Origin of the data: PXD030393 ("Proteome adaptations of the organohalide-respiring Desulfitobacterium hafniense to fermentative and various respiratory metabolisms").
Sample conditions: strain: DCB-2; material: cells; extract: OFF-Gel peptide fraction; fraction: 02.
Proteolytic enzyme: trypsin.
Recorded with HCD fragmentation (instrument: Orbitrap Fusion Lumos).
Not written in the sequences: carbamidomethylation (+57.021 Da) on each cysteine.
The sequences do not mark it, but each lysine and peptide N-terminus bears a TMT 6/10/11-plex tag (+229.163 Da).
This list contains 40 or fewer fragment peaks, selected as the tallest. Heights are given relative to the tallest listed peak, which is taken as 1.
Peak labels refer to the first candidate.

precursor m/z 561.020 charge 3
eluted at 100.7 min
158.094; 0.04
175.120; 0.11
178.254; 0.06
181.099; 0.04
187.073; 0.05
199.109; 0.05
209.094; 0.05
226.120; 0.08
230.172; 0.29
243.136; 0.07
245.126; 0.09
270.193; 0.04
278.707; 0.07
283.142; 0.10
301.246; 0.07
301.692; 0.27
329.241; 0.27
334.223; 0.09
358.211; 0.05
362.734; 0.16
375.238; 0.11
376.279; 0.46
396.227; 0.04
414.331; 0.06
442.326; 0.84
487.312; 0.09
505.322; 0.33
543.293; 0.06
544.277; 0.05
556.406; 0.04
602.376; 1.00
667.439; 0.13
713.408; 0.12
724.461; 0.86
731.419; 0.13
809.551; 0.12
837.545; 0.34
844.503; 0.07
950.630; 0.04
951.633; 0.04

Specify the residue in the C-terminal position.
The residue is lysine (K).

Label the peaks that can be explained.
y3+ = 602.38, b5+ = 724.46, b2+ = 442.33, y1+ = 376.28, b6+ = 837.55, y2+ = 505.32, cleaved tag = 230.17, b1+ = 329.24, y3++ = 301.69, b4+ = 667.44, y4+ = 731.42, a6+ = 809.55, y4-H2O+ = 713.41, int. PQG = 283.14, y2-H2O+ = 487.31, int. PQ = 226.12, int. LE = 243.14, a1+ = 301.25, y5+ = 844.50, a2+ = 414.33, b7+ iso1 = 951.63, int. IPQG = 396.23, b7+ = 950.63

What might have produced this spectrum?
#1 VIPQGLLEPEK	firm

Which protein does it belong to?
Carboxyl-terminal protease (Dhaf_4427, B8FVN0), residues 512 to 522.

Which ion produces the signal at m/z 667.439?
The annotation at m/z 667.439 is b4+, which stands for the first 4 residues (VIPQ), charge 1+.

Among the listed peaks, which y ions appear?
y1, y2, y3, y4 and y5.

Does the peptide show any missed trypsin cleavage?
No missed sites.